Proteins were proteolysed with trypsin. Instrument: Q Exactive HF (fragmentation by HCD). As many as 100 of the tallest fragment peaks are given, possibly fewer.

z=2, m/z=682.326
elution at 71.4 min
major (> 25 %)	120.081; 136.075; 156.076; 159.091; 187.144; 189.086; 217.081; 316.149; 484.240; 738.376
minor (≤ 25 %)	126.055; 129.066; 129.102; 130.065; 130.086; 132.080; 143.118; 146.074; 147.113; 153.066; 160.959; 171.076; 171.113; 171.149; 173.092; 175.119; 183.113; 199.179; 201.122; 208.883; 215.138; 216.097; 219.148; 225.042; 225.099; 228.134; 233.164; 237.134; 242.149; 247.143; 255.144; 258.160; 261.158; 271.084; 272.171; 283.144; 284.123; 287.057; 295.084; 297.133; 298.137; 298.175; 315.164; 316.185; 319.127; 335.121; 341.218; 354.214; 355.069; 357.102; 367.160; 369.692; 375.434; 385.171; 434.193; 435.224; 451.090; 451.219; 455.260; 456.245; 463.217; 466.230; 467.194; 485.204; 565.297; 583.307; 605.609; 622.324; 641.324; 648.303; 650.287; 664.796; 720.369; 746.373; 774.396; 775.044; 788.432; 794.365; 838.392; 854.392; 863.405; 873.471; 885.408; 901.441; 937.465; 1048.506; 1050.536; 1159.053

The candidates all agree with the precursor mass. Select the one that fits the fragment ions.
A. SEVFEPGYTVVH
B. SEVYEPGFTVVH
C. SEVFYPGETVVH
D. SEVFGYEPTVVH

(C)
Matching the b and y ions to the spectrum gives 10 for A, 7 for B, 13 for C and 10 for D.

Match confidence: 99%
Peak assignments:
156.076	y(1)
255.144	y(2)
354.214	y(3)
455.260	y(4)
641.324	y(6)
738.376	y(7)
369.692	y(7)++
901.441	y(8)
451.219	y(8)++
1048.506	y(9)
217.081	b(2)
316.149	b(3)
463.217	b(4)
237.134	y(2)-H2O
720.369	y(7)-H2O
298.137	b(3)-H2O
189.086	a(2)
435.224	a(4)
183.113	internal TV-H2O
201.122	internal TV
219.148	internal VF-CO
247.143	internal VF
284.123	internal PGE
385.171	internal PGET
484.240	internal PGETV
583.307	internal PGETVV
120.081	Imm-F
136.075	Imm-Y